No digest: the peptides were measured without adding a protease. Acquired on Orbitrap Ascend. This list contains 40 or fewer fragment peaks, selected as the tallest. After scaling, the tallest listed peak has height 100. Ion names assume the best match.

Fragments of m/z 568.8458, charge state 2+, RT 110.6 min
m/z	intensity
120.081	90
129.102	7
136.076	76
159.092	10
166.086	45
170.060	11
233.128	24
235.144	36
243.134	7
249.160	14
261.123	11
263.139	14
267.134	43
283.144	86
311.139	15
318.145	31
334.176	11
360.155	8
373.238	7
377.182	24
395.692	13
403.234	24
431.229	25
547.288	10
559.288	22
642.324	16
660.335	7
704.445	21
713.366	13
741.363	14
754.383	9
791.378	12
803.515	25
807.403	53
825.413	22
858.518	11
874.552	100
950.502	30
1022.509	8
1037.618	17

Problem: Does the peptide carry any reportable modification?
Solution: The answer is no.

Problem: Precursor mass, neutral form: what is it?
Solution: The value is 1135.677 Da, the product of (m/z − 1.00728) and 2.

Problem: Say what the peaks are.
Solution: [(120.081, "immonium F"), (136.076, "immonium Y"), (235.144, "a2"), (263.139, "b2"), (334.176, "b3"), (704.445, "y6"), (803.515, "y7"), (858.518, "b8"), (874.552, "y8"), (1037.618, "y9")]

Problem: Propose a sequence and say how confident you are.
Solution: {"VYAVVRGLFL": "confident, 99%"}